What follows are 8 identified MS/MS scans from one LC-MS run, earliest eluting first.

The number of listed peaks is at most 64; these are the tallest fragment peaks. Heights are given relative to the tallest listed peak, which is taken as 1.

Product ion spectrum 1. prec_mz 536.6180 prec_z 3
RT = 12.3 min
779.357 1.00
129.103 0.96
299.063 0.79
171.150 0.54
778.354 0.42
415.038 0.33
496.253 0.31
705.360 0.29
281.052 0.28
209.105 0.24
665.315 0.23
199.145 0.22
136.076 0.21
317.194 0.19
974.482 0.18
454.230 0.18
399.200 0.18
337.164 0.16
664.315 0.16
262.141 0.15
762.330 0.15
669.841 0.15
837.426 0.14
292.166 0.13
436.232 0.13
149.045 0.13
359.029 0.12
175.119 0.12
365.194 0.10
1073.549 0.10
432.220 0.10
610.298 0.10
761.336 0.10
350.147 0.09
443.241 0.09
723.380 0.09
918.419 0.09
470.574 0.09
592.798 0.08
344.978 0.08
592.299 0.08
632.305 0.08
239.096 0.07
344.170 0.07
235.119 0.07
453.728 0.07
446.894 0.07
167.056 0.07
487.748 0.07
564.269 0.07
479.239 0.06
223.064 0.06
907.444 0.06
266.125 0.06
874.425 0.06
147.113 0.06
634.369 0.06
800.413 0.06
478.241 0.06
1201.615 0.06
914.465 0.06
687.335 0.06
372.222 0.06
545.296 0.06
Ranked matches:
#1 VVAHQVHNINPHDK, probability 99%
Assigned peaks:
y1-H2O+	129.103
y1+	147.113
a2+	171.150
b2+	199.145
y2+	262.141
AHQ internal	337.164
PHD internal	350.147
HQV internal	365.194
y3+	399.200
VAHQ internal	436.232
b8++	443.241
y11+++	446.894
y12+++	470.574
y4-H2O+	478.241
QVHN internal	479.239
y8++	487.748
y4+	496.253
y10-H2O++	592.299
y10-NH3++	592.798
y5+	610.298
b6+	634.369
y11++	669.841
y12++	705.360
y6+	723.380
y7+	837.426
y8+	974.482
y9+	1073.549
y10+	1201.615
Likely co-fragmented peptide: YKNTMDAAR/2 at m/z 535.26, with y1+ 175.119, b2+ 292.166, y3+ 317.194, y4+ 432.220, y6+ 664.315, y7+ 778.354

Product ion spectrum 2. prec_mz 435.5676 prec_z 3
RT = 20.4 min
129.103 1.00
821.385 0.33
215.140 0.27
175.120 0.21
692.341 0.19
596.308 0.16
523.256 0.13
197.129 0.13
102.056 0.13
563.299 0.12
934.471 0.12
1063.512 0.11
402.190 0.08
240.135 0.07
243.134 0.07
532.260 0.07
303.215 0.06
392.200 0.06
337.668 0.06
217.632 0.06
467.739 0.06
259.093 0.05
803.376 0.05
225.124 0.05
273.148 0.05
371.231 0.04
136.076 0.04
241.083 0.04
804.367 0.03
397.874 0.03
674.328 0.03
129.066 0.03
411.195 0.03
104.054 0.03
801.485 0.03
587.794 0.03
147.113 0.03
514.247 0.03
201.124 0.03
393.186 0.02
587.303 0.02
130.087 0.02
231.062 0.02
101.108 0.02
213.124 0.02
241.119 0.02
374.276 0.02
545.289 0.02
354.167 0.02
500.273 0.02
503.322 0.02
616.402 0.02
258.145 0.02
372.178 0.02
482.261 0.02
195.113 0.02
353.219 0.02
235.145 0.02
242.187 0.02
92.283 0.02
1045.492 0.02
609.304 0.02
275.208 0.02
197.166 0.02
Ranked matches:
#1 IKEIEEEMKR, probability 99%
Assigned peaks:
K immonium	101.108
E immonium	102.056
M immonium	104.054
y1+	175.120
EI-CO internal	215.140
y3++	217.632
EI-H2O internal	225.124
KE-H2O internal	240.135
EE-H2O internal	241.083
b2+	242.187
EI internal	243.134
KE internal	258.145
EE internal	259.093
y4-H2O++	273.148
y2+	303.215
y5-H2O++	337.668
b3-H2O+	353.219
EIE-H2O internal	354.167
b3+	371.231
EIE internal	372.178
y9+++	397.874
y6-H2O++	402.190
y6++	411.195
y7++	467.739
KEIE internal	500.273
y8-H2O++	523.256
y8++	532.260
y4-H2O+	545.289
y4+	563.299
y9-H2O++	587.303
y9-NH3++	587.794
y9++	596.308
y5-H2O+	674.328
y5+	692.341
y6-H2O+	803.376
y6+	821.385
y7+	934.471
y8+	1063.512

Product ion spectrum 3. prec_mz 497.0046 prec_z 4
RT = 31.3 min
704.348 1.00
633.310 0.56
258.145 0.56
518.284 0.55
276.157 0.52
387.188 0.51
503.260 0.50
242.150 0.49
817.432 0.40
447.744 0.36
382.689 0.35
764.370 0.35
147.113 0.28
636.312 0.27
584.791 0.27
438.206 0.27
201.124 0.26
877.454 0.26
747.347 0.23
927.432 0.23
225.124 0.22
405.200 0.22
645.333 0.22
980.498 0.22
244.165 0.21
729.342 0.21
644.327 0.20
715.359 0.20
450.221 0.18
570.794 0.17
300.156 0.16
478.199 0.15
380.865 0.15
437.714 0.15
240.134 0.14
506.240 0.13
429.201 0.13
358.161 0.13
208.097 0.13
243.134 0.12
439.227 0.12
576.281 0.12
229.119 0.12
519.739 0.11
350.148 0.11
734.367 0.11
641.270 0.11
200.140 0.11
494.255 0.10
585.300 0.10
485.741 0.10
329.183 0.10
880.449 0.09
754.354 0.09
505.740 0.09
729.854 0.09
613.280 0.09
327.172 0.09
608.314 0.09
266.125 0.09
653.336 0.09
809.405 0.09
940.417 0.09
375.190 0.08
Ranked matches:
#1 LQSAKPDHQYLADLEEK, probability 99%
Assigned peaks:
y1+	147.113
AK internal	200.140
DL-CO internal	201.124
b2-NH3+	225.124
DL internal	229.119
b2+	242.150
LE internal	243.134
y2-H2O+	258.145
HQ internal	266.125
y2+	276.157
LAD internal	300.156
b3+	329.183
PDH internal	350.148
DLE internal	358.161
y3-H2O+	387.188
y3+	405.200
ADLE internal	429.201
b8++	439.227
b9-H2O++	494.255
b9++	503.260
y4+	518.284
b10-NH3++	576.281
b10++	584.791
y5+	633.310
PDHQY internal	641.270
y6+	704.348
b13++	734.367
PDHQYL internal	754.354
y7+	817.432
b8+	877.454
y8+	980.498

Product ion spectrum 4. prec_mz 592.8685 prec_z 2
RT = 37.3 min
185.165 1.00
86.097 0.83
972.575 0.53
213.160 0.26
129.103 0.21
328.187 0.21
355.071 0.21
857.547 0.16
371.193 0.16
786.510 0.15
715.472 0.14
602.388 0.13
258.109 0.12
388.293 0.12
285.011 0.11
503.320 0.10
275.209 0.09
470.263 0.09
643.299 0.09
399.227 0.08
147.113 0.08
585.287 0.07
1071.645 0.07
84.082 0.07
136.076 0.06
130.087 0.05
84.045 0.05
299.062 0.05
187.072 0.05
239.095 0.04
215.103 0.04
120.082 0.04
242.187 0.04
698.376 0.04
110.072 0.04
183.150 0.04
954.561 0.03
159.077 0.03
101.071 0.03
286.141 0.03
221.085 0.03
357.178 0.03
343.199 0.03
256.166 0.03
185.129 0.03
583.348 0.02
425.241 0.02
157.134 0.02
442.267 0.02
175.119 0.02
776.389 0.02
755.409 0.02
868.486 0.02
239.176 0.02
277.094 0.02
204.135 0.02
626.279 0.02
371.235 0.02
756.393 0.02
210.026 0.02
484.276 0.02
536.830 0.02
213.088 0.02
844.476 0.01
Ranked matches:
#1 LVDAALVDLKK, probability 99%
Assigned peaks:
K-NH3 immonium	84.082
L/I immonium	86.097
y1-H2O+	129.103
y1-NH3+	130.087
y1+	147.113
AL-CO internal	157.134
DA-CO internal	159.077
AL internal	185.129
a2+	185.165
DA internal	187.072
b2+	213.160
VD internal	215.103
LK internal	242.187
AAL internal	256.166
DAA internal	258.109
y2+	275.209
VDA internal	286.141
b3+	328.187
VDAA internal	357.178
DAAL internal	371.193
y3+	388.293
b4+	399.227
a5+	442.267
b5+	470.263
y4+	503.320
b6+	583.348
y5+	602.388
y6+	715.472
y7+	786.510
y8+	857.547
y9-H2O+	954.561
y9+	972.575
y10+	1071.645

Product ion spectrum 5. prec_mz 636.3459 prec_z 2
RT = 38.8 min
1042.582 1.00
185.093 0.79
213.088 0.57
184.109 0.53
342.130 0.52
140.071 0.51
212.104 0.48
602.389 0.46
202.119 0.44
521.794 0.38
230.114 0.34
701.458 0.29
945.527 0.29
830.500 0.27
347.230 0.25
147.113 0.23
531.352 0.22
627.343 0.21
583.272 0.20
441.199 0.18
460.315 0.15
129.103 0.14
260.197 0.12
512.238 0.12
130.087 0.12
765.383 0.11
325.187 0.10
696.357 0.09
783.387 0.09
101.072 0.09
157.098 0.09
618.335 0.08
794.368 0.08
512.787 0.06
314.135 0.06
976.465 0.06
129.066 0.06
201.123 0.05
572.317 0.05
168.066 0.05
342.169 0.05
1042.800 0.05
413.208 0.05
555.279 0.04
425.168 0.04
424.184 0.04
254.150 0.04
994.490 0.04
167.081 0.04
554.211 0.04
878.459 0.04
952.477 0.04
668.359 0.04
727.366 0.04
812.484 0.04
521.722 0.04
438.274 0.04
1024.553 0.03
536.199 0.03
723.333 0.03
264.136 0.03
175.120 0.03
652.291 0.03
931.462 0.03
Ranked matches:
#1 QTPDEVAALSIK, probability 99%
Assigned peaks:
a1+	101.072
y1-H2O+	129.103
y1-NH3+	130.087
y1+	147.113
LS internal	201.123
a2+	202.119
b2-H2O+	212.104
b2-NH3+	213.088
b2+	230.114
y2+	260.197
TPD internal	314.135
PDE internal	342.130
y3+	347.230
b4-H2O+	424.184
b4-NH3+	425.168
PDEV internal	441.199
y4+	460.315
PDEVA internal	512.238
y10-H2O++	512.787
y10++	521.794
y5+	531.352
b5-NH3+	554.211
y11++	572.317
PDEVAA internal	583.272
y6+	602.389
precursor-H2O++	627.343
b6-H2O+	652.291
y7+	701.458
b7-H2O+	723.333
b8-H2O+	794.368
y8-H2O+	812.484
y8+	830.500
y9+	945.527
b10-H2O+	994.490
y10+	1042.582

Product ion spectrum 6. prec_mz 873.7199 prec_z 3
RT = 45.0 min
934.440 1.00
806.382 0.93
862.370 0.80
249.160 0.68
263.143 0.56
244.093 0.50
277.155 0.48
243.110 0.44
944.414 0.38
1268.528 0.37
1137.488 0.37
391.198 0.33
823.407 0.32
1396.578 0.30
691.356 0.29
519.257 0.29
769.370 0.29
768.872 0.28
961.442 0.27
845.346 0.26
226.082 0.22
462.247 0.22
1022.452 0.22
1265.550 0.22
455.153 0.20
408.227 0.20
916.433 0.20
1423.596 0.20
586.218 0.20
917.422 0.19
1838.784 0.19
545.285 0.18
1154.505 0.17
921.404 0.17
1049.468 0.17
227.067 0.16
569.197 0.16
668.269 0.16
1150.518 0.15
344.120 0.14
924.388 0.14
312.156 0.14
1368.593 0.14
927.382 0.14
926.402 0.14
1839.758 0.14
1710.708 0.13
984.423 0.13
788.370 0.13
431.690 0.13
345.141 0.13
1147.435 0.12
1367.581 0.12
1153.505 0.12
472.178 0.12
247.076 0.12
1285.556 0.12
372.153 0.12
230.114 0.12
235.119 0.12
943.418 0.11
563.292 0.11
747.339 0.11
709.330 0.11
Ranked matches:
#1 YLNQGGNDVMDTDPHGGLTQDQIM, probability 90%
Assigned peaks:
QGG internal	243.110
a2+	249.160
y2+	263.143
b2+	277.155
GGND internal	344.120
TQD internal	345.141
QDQ internal	372.153
b3+	391.198
PHGGL internal	462.247
b4+	519.257
PHGGLT internal	563.292
b7+	747.339
b8-NH3+	845.346
b8+	862.370
b9-NH3+	944.414
b9+	961.442
y19++	1022.452

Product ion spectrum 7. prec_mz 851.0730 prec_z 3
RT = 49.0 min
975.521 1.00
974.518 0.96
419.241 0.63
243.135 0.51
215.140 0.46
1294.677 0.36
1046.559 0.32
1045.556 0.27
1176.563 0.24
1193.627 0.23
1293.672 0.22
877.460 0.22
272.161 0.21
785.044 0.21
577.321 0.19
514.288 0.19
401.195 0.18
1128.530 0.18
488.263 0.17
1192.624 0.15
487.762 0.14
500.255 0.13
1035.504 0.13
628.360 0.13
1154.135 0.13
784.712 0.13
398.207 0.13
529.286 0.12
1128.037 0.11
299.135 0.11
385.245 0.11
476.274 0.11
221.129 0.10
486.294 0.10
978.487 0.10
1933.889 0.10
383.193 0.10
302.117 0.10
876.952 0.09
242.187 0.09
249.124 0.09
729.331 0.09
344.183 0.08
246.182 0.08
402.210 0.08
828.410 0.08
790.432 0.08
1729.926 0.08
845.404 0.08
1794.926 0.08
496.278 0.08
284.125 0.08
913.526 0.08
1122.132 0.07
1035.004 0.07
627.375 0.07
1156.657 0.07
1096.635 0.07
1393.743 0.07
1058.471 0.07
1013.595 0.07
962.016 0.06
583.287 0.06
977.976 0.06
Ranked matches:
#1 QAPGENSDVYLRPC[+57.0215]AVYPDPFR, probability 90%
Assigned peaks:
y3+	419.241
y20+++	784.712
y20+++ M+1	785.044
precursor-NH3+++	845.404
y14++	876.952
y16++	977.976
y16++ M+1	978.487
y17++	1035.004
y17++ M+1	1035.504
b19-NH3++	1058.471
y19++	1128.037
y19++ M+1	1128.530
y20++	1176.563
Likely co-fragmented peptide: IETGIIKPGM[+15.9949]VVTFAPSNVTTEVK/3 at m/z 849.80, with b2+ 243.135, y2+ 246.182, b3+ 344.183, y4+ 476.274, b5+ 514.288, y5+ 577.321, b6+ 627.375, y7+ 790.432, y9+ 974.518, y10+ 1045.556, y11+ 1192.624, y12+ 1293.672

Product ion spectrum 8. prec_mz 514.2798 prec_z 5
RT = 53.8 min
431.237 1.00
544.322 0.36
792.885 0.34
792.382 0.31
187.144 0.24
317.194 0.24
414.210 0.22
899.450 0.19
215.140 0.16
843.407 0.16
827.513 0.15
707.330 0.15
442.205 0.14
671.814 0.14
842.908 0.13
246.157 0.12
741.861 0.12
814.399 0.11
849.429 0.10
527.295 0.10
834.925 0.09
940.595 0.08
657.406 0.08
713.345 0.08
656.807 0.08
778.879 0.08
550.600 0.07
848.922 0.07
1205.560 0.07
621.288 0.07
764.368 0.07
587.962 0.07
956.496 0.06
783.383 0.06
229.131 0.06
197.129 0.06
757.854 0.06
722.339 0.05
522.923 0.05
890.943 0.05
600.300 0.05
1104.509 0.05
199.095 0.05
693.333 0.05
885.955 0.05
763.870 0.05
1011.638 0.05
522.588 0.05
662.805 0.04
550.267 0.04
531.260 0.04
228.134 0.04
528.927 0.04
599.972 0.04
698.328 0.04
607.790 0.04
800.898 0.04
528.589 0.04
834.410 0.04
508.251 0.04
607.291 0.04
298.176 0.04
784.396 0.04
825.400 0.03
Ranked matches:
#1 ITTGSGLHDHTVAEHALGLLLNAAR, probability 90%
Assigned peaks:
a2+	187.144
b2-H2O+	197.129
b2+	215.140
LN internal	228.134
y2-NH3+	229.131
y2+	246.157
b3-H2O+	298.176
y3+	317.194
y4-NH3+	414.210
y4+	431.237
y5-NH3+	527.295
y5+	544.322
b18+++	599.972
y6+	657.406
b15++	778.879
b16++	814.399
y8+	827.513
b18++	899.450
y9+	940.595
y10+	1011.638

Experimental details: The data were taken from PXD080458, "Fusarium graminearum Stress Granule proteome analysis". Sample species: Fusarium graminearum. The study characterises heat shock-induced stress granule-like structures in the wheat pathogen Fusarium graminearum, using purification followed by RNA-seq and proteomics. Proteins in the stress granule-enriched fraction were compared with whole-cell lysate under heat shock to find putative stress granule components, such as the mRNA export factor FgYra1. Protease for the digest: trypsin. Tandem mass spectra were obtained on Q Exactive.